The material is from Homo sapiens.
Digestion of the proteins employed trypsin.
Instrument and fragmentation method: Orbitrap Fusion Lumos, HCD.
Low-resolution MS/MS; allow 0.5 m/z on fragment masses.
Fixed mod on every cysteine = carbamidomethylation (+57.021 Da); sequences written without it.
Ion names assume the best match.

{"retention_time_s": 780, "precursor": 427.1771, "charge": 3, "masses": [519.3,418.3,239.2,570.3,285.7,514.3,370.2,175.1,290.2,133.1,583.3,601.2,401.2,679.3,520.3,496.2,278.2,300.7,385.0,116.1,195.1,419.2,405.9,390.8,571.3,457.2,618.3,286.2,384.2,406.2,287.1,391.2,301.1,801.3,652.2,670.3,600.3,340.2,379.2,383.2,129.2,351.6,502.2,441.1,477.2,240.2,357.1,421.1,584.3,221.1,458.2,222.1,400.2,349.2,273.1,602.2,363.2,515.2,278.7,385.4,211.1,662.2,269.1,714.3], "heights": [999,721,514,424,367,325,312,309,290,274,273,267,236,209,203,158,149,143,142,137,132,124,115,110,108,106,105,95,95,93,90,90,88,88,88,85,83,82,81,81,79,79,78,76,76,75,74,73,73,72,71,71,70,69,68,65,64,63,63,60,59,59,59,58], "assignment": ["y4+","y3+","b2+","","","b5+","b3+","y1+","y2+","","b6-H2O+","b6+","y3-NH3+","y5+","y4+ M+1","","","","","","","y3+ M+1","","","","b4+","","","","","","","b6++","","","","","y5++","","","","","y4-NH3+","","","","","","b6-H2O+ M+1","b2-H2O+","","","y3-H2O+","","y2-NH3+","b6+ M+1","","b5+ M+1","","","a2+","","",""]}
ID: THMSGSCTQDR, confident
Modifications: only the fixed ones | Formula: C47H78N18O20S2 | Error: +1.1 ppm | Explained intensity: 56% | Bond coverage: 9 of 10 | Source protein: Zinc finger CCHC domain-containing protein 3 (ZCCHC3, Q9NUD5) | Position in protein: 342-352 | Protein's organism: Homo sapiens | Stretches of unproven order: T1-H2